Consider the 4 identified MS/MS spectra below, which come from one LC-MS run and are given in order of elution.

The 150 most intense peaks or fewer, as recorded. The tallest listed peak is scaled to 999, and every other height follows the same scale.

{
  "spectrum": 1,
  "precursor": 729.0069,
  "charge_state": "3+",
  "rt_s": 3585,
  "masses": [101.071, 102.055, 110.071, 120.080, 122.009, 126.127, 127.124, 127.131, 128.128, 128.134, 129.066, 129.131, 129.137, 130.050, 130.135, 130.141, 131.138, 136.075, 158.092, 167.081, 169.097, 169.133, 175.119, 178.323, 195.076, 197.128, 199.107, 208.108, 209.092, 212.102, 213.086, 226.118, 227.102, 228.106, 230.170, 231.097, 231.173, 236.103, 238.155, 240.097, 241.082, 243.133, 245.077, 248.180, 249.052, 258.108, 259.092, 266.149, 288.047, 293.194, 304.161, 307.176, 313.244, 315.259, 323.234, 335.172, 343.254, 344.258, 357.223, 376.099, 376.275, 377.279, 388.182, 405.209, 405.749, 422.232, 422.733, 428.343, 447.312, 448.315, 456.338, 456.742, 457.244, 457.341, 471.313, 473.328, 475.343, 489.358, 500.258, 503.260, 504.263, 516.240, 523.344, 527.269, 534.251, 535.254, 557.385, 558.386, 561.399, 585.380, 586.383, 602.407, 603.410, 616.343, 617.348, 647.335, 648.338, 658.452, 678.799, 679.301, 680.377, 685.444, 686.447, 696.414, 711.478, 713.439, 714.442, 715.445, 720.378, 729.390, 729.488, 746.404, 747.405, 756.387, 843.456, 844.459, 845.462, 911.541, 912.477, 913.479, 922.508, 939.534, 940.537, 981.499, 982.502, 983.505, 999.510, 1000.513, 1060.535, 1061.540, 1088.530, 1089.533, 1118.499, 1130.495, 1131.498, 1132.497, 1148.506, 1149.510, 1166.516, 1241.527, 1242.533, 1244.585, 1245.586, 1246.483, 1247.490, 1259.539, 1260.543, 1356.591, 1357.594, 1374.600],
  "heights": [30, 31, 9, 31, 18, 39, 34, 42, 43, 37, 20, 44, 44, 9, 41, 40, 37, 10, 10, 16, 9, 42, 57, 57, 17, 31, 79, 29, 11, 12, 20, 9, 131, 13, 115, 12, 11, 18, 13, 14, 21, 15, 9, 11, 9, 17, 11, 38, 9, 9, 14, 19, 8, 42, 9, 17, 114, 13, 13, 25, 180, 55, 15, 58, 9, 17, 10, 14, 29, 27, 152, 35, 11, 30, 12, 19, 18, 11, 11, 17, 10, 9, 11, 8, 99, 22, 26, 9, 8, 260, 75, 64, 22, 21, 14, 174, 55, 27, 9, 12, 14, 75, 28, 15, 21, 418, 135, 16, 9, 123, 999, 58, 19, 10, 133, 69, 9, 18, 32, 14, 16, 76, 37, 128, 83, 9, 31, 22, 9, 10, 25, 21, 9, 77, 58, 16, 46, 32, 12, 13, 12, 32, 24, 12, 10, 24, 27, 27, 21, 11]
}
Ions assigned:
- 175.12: y1
- 304.16: y2
- 405.21: y3
- 534.25: y4
- 647.34: y5
- 746.40: y6
- 843.46: y7
- 422.23: y7(2+)
- 1246.48: y10
- 343.25: b1
- 456.34: b2
- 585.38: b3
- 713.44: b4
- 939.53: b6
- 1088.53: b7
- 158.09: y1-NH3
- 388.18: y3-NH3
- 516.24: y4-H2O
- 912.48: y8-H3PO4
- 456.74: y8-H3PO4(2+)
- 999.51: y9-H3PO4
- 500.26: y9-H3PO4(2+)
- 1148.51: y10-H3PO4
- 1374.60: y12-H3PO4
- 696.41: b4-NH3
- 922.51: b6-NH3
- 1244.59: b9-H3PO4
- 315.26: a1
- 428.34: a2
- 557.39: a3
- 685.44: a4
- 911.54: a6
- 1060.54: a7
- 169.13: internal PV-CO
- 197.13: internal PV
- 199.11: internal PE-CO
- 209.09: internal PE-H2O
- 213.09: internal ET-H2O
- 226.12: internal QP
- 227.10: internal PE
- 231.10: internal ET
- 240.10: internal EQ-H2O
- 243.13: internal IE
- 258.11: internal EQ
- 376.10: internal PEC(+45.99)
- 101.07: imm Q
- 102.06: imm E
- 230.17: cleaved tag
- 126.13: reporter
- 127.12: reporter
- 127.13: reporter
- 128.13: reporter
- 128.13: reporter
- 129.13: reporter
- 129.14: reporter
- 130.14: reporter
- 130.14: reporter
- 131.14: reporter
- 228.11: internal PE 13C
- 231.17: cleaved tag 13C
- 344.26: b1 13C
- 422.73: y7(2+) 13C
- 457.24: y8-H3PO4(2+) 13C
- 457.34: b2 13C
- 535.25: y4 13C
- 558.39: a3 13C
- 586.38: b3 13C
- 648.34: y5 13C
- 686.45: a4 13C
- 714.44: b4 13C
- 715.45: b4 13C2
- 747.41: y6 13C
- 844.46: y7 13C
- 845.46: y7 13C2
- 913.48: y8-H3PO4 13C
- 940.54: b6 13C
- 1000.51: y9-H3PO4 13C
- 1061.54: a7 13C
- 1089.53: b7 13C
- 1149.51: y10-H3PO4 13C
- 1245.59: b9-H3PO4 13C
- 1247.49: y10 13C
Likeliest peptide: (+229.16)-IIEQPEC(+45.99)SS(+79.97)PVIETER
Posterior probability: 98%
Formula: C86[13C]4H151N21[15N]O34PS2
Calculated monoisotopic mass: 2184.0047 Da
Precursor neutral mass: 2183.999 Da

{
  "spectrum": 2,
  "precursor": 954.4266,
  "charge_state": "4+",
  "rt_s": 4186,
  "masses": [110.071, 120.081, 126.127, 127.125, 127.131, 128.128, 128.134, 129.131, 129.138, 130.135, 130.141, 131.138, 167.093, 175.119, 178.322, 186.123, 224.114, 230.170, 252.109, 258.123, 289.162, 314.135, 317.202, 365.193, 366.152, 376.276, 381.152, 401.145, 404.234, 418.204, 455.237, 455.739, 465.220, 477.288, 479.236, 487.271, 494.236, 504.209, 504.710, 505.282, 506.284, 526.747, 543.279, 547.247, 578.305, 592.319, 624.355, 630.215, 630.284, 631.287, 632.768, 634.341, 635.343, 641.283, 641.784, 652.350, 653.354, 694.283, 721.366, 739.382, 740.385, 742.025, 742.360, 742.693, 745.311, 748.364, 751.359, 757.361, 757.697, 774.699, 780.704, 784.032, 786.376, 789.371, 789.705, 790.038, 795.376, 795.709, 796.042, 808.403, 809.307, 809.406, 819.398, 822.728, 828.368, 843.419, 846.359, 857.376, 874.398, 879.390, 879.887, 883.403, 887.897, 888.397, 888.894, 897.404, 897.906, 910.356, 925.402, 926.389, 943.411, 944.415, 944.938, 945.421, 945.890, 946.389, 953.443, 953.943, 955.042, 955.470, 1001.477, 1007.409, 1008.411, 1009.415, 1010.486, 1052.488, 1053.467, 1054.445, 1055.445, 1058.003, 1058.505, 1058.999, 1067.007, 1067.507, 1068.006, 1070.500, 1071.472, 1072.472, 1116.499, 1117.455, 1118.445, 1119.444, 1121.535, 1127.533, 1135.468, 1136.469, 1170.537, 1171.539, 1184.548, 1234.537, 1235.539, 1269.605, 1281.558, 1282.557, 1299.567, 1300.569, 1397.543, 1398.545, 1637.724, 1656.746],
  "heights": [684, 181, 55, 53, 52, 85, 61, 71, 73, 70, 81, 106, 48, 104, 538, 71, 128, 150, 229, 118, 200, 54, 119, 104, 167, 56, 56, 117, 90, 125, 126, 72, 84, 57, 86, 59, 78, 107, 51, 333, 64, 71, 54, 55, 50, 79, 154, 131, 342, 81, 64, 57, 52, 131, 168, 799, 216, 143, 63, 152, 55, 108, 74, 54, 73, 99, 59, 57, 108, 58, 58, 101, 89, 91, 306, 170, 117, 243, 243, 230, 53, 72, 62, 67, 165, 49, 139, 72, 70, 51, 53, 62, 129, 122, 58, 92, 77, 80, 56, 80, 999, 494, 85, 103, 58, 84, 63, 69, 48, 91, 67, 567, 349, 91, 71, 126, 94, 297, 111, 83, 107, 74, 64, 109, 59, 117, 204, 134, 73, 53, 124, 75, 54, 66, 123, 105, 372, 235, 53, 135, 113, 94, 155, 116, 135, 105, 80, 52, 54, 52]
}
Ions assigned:
- 175.12: y1
- 289.16: y2
- 418.20: y3
- 547.25: y4
- 694.28: y5
- 809.31: y6
- 910.36: y7
- 1007.41: y8
- 504.21: y8(2+)
- 1135.47: y9
- 1234.54: y10
- 317.20: b1
- 404.23: b2
- 505.28: b3
- 652.35: b4
- 739.38: b5
- 1397.54: b10
- 945.89: b14(2+)
- 630.28: y5-CH4SO
- 745.31: y6-CH4SO
- 846.36: y7-CH4SO
- 943.41: y8-CH4SO
- 1071.47: y9-CH4SO
- 1117.46: y9-H2O
- 1118.45: y9-NH3
- 1170.54: y10-CH4SO
- 1269.61: y11-CH4SO
- 487.27: b3-H2O
- 634.34: b4-H2O
- 721.37: b5-H2O
- 808.40: b6-H3PO4
- 1070.50: b8-H3PO4
- 1299.57: b10-H3PO4
- 1067.01: b18-H3PO4(2+)
- 477.29: a3
- 624.36: a4
- 252.11: internal GGH
- 314.14: internal PTD
- 365.19: internal NHL
- 366.15: internal GGHN
- 381.15: internal ENH
- 494.24: internal IENH
- 110.07: imm H
- 120.08: imm F
- 230.17: cleaved tag
- 126.13: reporter
- 127.13: reporter
- 127.13: reporter
- 128.13: reporter
- 128.13: reporter
- 129.13: reporter
- 129.14: reporter
- 130.14: reporter
- 130.14: reporter
- 131.14: reporter
- 504.71: y8(2+) 13C
- 506.28: b3 13C
- 631.29: y5-CH4SO 13C
- 653.35: b4 13C
- 740.39: b5 13C
- 809.41: b6-H3PO4 13C
- 944.42: y8-CH4SO 13C
- 945.42: y8-CH4SO 13C2
- 946.39: b14(2+) 13C
- 1008.41: y8 13C
- 1009.42: y8 13C2
- 1067.51: b18-H3PO4(2+) 13C
- 1068.01: b18-H3PO4(2+) 13C2
- 1072.47: y9-CH4SO 13C
- 1119.44: y9-NH3 13C
- 1136.47: y9 13C
- 1171.54: y10-CH4SO 13C
- 1235.54: y10 13C
- 1300.57: b10-H3PO4 13C
- 1398.55: b10 13C
Likeliest peptide: (+229.16)-SSTFSS(+79.97)FDNDIENHLIGGHNVVQPTDM(+15.99)EENR
Posterior probability: 95%
Formula: C154[13C]4H242N44[15N]O61PS
Calculated monoisotopic mass: 3813.6781 Da
Precursor neutral mass: 3813.677 Da

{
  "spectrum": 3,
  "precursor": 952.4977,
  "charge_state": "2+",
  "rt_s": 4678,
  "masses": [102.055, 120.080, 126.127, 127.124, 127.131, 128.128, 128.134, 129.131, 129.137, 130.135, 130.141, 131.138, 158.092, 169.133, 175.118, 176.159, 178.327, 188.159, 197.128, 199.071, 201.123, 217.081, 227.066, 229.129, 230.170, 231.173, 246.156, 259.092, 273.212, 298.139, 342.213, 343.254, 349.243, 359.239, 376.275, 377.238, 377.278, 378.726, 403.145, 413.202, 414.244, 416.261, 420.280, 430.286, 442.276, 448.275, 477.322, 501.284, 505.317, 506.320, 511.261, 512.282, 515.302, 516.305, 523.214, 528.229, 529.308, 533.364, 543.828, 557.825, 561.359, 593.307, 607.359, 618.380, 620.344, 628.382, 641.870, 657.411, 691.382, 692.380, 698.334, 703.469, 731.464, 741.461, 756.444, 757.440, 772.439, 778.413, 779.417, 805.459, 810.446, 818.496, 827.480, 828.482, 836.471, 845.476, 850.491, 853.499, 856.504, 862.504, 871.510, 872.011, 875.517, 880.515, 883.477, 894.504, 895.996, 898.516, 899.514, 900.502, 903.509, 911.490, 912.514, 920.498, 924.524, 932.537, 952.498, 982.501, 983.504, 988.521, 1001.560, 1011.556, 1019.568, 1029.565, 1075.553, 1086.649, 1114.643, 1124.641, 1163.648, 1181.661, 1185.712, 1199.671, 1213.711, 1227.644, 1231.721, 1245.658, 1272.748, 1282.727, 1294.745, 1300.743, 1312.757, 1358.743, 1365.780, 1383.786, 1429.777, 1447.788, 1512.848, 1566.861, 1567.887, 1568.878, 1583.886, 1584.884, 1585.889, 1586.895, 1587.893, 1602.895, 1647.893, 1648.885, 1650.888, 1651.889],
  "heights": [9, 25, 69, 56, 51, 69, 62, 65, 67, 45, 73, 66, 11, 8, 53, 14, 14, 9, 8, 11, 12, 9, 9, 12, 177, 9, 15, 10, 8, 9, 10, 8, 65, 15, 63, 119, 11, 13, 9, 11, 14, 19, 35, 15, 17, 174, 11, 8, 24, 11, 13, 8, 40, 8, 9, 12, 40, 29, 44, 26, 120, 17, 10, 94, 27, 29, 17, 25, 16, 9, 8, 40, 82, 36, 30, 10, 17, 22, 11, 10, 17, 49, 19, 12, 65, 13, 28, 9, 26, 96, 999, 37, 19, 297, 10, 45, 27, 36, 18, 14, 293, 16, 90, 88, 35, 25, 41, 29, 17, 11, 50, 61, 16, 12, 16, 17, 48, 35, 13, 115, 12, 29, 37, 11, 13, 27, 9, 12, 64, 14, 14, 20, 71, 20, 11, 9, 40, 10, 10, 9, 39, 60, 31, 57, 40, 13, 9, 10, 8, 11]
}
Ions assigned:
- 175.12: y1
- 246.16: y2
- 359.24: y3
- 593.31: y5
- 805.46: y7
- 377.24: b1
- 448.28: b2
- 561.36: b3
- 618.38: b4
- 731.46: b5
- 818.50: b6
- 875.52: b7
- 932.54: b8
- 158.09: y1-NH3
- 229.13: y2-NH3
- 342.21: y3-NH3
- 442.28: y4-CH4SO
- 529.31: y5-CH4SO
- 741.46: y7-CH4SO
- 988.52: y10-H3PO4
- 1075.55: y11-H3PO4
- 1245.66: y13-H3PO4
- 1358.74: y14-H3PO4
- 1429.78: y15-H3PO4
- 1001.56: b9-H3PO4
- 1114.64: b10-H3PO4
- 1213.71: b11-H3PO4
- 1300.74: b12-H3PO4
- 1447.79: b13-H3PO4
- 349.24: a1
- 420.28: a2
- 533.36: a3
- 703.47: a5
- 903.51: prec-H3PO4(2+)
- 920.50: prec-CH4SO(2+)
- 952.50: prec(2+)
- 120.08: imm F
- 230.17: cleaved tag
- 126.13: reporter
- 127.12: reporter
- 127.13: reporter
- 128.13: reporter
- 128.13: reporter
- 129.13: reporter
- 129.14: reporter
- 130.14: reporter
- 130.14: reporter
- 131.14: reporter
- 231.17: cleaved tag 13C
Likeliest peptide: (+229.16)-FALGLSGGS(+79.97)LVSM(+15.99)LAR
Posterior probability: 98%
Formula: C78[13C]4H140N20[15N]O26PS
Calculated monoisotopic mass: 1902.9841 Da
Precursor neutral mass: 1902.981 Da

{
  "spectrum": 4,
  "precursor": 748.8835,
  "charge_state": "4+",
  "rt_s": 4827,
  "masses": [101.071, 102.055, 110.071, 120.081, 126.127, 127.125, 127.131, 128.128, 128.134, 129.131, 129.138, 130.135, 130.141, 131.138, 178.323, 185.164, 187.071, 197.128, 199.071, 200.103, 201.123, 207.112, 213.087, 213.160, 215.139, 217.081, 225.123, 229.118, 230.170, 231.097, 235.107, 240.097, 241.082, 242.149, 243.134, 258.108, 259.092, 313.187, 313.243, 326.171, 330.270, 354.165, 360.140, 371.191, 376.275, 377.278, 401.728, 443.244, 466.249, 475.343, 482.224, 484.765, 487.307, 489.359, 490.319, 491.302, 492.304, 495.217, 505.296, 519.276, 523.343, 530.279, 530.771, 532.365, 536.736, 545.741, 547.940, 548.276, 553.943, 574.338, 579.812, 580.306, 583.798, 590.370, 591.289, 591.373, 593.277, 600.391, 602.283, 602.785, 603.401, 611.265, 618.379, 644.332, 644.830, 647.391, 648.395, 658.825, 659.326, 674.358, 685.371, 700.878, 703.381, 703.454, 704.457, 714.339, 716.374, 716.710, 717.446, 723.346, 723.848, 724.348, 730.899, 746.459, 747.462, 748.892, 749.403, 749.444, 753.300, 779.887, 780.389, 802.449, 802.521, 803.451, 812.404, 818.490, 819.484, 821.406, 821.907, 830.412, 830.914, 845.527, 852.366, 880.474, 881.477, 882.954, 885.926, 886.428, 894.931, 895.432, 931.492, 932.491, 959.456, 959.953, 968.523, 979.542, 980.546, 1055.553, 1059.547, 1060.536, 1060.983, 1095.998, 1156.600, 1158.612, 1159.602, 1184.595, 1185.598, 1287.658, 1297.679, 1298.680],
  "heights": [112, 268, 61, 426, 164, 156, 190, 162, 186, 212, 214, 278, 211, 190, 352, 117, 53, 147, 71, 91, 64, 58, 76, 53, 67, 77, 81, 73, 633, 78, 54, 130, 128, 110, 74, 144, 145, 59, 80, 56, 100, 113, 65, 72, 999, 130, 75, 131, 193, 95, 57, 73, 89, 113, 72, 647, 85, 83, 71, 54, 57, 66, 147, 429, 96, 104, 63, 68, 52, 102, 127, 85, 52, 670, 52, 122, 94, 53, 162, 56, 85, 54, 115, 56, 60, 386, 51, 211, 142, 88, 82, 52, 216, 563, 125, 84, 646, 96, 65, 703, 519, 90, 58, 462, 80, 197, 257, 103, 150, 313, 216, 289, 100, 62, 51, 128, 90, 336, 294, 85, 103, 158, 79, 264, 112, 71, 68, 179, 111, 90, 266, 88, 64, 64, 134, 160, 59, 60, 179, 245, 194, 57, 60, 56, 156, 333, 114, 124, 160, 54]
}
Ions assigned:
- 376.28: y1
- 491.30: y2
- 590.37: y3
- 703.45: y4
- 802.52: y5
- 753.30: b5
- 852.37: b6
- 495.22: b7(2+)
- 545.74: b8(2+)
- 602.28: b9(2+)
- 658.83: b10(2+)
- 723.35: b11(2+)
- 779.89: b12(2+)
- 830.41: b13(2+)
- 894.93: b14(2+)
- 959.46: b15(2+)
- 1096.00: b18(2+)
- 443.24: b3-H3PO4
- 536.74: b8-H2O(2+)
- 593.28: b9-H2O(2+)
- 674.36: b11-H3PO4(2+)
- 714.34: b11-H2O(2+)
- 730.90: b12-H3PO4(2+)
- 821.41: b13-H2O(2+)
- 885.93: b14-H2O(2+)
- 360.14: internal TEE
- 102.06: imm E
- 110.07: imm H
- 230.17: cleaved tag
- 126.13: reporter
- 127.13: reporter
- 127.13: reporter
- 128.13: reporter
- 128.13: reporter
- 129.13: reporter
- 129.14: reporter
- 130.14: reporter
- 130.14: reporter
- 131.14: reporter
- 377.28: y1 13C
- 492.30: y2 13C
- 591.37: y3 13C
- 602.79: b9(2+) 13C
- 659.33: b10(2+) 13C
- 704.46: y4 13C
- 723.85: b11(2+) 13C
- 724.35: b11(2+) 13C2
- 780.39: b12(2+) 13C
- 821.91: b13-H2O(2+) 13C
- 830.91: b13(2+) 13C
- 895.43: b14(2+) 13C
- 959.95: b15(2+) 13C
Likeliest peptide: (+229.16)-GSS(+79.97)PDVHTLLEITEESDAVLVDK(+229.16)
Posterior probability: 85%
Alternative assignments: (+229.16)-GS(+79.97)SPDVHTLLEITEESDAVLVDK(+229.16) [15%]
Same sequence; the site is what is uncertain.
Formula: C121[13C]8H213N28[15N]2O48P
Calculated monoisotopic mass: 2991.5095 Da
Precursor neutral mass: 2991.505 Da

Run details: This one is from Mus musculus. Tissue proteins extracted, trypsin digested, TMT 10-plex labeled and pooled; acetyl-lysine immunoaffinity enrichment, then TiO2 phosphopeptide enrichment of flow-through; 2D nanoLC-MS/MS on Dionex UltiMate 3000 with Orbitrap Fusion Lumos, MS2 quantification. Conditions of this sample: strain: C57BL/6J; material: quadriceps muscle; extract: TiO2 phosphopeptide enrichment (acetyl-lysine flow-through); sex: female; mixed groups: young, aged, aged + Corylin, pooled reference. Digested with trypsin. Instrument used: Orbitrap Fusion Lumos.